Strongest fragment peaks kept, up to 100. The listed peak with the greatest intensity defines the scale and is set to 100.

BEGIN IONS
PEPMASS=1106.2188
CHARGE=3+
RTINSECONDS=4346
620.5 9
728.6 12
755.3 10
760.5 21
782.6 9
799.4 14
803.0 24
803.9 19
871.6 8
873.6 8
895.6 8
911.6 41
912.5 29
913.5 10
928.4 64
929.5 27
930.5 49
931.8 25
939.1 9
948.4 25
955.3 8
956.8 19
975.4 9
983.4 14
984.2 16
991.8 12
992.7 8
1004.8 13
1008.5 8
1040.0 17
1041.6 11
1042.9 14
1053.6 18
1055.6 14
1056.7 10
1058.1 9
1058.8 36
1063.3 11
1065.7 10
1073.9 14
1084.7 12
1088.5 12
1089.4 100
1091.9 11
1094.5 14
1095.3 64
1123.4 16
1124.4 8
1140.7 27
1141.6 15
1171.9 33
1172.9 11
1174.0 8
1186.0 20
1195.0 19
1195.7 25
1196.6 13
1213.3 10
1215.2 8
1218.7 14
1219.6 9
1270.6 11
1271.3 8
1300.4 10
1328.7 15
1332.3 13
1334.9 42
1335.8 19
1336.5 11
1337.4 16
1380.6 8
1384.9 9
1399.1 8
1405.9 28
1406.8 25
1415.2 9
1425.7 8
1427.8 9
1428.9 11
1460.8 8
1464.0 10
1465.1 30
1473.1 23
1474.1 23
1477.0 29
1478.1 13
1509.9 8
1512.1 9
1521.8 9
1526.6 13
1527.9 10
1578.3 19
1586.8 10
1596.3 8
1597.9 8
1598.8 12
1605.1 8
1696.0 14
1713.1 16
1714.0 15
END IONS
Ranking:
  (cam)-QREEQAEPDGTEVADKAAYLQGLNSADLLK 0.35
  QRE(cam)EQAEPDGTEVADKAAYLQGLNSADLLK 0.10
  QREE(cam)QAEPDGTEVADKAAYLQGLNSADLLK 0.10
  QREEQAE(cam)PDGTEVADKAAYLQGLNSADLLK 0.05
The fragments leave the site open.
Neutral mass: 3315.635 Da
Matched peaks under the best match: b5 = 728.6, y7 = 760.5, y8 = 873.6, b7-NH3 = 911.6, b7-NH3 M+1 = 912.5, b7 = 928.4, b7 M+1 = 929.5, y9 = 930.5, b17^2+ = 956.8, b8-NH3 = 1008.5, y10 = 1058.8, b19^2+ = 1073.9, y21^2+ = 1089.4, b9 = 1140.7, b9 M+1 = 1141.6, y11 = 1171.9, y11 M+1 = 1172.9, y12 = 1334.9, y12 M+1 = 1335.8, b24^2+ = 1336.5, y13 = 1405.9, y13 M+1 = 1406.8, b12 = 1427.8, b27^2+ = 1473.1, y14 = 1477.0, y14 M+1 = 1478.1, b14 = 1597.9, y15 = 1605.1

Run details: The biological material was derived from Mus musculus. enzyme=trypsin. Mass spectrometer LTQ Orbitrap Elite, fragmentation CID. The fragment scans are low resolution (about ±0.5 m/z).